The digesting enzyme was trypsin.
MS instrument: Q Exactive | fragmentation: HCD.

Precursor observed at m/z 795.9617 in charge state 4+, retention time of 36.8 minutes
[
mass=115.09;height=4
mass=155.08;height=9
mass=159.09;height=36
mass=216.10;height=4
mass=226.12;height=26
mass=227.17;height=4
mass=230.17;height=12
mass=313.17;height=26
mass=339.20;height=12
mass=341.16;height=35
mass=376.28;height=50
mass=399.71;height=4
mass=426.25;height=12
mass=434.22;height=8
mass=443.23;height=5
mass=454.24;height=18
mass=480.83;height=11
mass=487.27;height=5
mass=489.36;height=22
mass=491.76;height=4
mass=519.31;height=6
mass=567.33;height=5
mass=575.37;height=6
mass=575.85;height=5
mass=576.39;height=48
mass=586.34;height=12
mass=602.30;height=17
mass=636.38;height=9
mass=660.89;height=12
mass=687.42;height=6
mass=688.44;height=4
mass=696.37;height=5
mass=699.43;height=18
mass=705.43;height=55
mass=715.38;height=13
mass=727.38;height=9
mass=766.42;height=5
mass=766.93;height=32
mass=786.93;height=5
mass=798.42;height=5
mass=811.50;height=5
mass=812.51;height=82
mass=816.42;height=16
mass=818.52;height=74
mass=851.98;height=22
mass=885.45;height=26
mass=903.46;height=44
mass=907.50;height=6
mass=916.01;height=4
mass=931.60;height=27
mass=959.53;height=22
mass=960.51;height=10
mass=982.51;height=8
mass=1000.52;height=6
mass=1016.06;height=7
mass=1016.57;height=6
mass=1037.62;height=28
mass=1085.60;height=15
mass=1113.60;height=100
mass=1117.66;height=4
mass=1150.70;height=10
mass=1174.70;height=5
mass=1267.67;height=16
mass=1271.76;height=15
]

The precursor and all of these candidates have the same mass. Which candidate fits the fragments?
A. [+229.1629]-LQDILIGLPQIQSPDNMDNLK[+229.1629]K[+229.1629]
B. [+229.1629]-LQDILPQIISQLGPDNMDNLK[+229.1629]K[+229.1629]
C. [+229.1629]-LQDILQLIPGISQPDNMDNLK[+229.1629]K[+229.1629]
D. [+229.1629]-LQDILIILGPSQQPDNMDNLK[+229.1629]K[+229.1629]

Result: B, [+229.1629]-LQDILPQIISQLGPDNMDNLK[+229.1629]K[+229.1629].

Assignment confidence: very high, 98%
Fragment assignments:
376.28 y1
480.83 y4++
660.89 y7++
766.93 y9++
851.98 y11++
916.01 y12++
959.53 y13++
1016.06 y14++
586.34 b3
699.43 b4
812.51 b5
1037.62 b7
1150.70 b8
786.93 y10-NH3++
907.50 y12-NH3++
339.20 int LPQ
230.17 intact tag
Likely co-fragmented peptide: [+229.1629]-QEDLTSPLPGWIIESLK[+229.1629] [z=3] - b2 487.27, y2 489.36, y3 576.39, b3 602.30, y4 705.43, b4 715.38, y5 818.52, b6 903.46, y6 931.60, b7 1000.52, b8 1113.60, y8 1174.70, b10 1267.67, y9 1271.76